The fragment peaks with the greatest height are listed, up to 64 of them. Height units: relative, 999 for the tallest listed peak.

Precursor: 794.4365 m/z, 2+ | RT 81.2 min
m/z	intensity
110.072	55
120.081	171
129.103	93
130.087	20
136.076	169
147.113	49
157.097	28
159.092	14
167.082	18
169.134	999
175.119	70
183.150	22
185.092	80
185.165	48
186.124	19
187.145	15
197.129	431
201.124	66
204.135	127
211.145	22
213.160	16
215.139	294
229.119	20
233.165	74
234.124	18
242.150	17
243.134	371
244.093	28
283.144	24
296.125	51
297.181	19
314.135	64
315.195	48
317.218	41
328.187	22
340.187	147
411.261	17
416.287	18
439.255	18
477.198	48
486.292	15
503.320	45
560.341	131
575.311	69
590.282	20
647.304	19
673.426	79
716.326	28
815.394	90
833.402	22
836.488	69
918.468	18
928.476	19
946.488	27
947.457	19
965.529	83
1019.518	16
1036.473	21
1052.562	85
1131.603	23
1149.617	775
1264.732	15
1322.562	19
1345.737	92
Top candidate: LEPVPSEYLGSVIGK, probability 99%
Modified residues: none
Formula: C73H118N16O23
Calculated mass: 1586.8556 Da
Precursor mass error: +1.8 ppm
Bond coverage: 13 of 14
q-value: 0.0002
Marked peaks: y1 147.113, y2 204.135, y3 317.218, y4 416.287, y5 503.320, y6 560.341, y7 673.426, y8 836.488, y9 965.529, y10 1052.562, y11 1149.617, y11 2+ 575.311, y13 1345.737, b2 243.134, b3 340.187, b4 439.255, y1-H2O 129.103, y1-NH3 130.087, y2-H2O 186.124, y5-NH3 486.292, y11-H2O 1131.603, a2 215.139, a4 411.261, internal PS-CO 157.097, internal PS-H2O 167.082, internal PV-CO 169.134, internal PS 185.092, internal VI-CO 185.165, internal PV 197.129, internal VI 213.160, internal PSE-H2O 296.125, internal PSE 314.135, internal PSEY 477.198, internal PSEYL 590.282, internal PSEYLG 647.304, Imm-Y 136.076

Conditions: Proteolysis was carried out with trypsin. What were the spectra measured on? Q Exactive.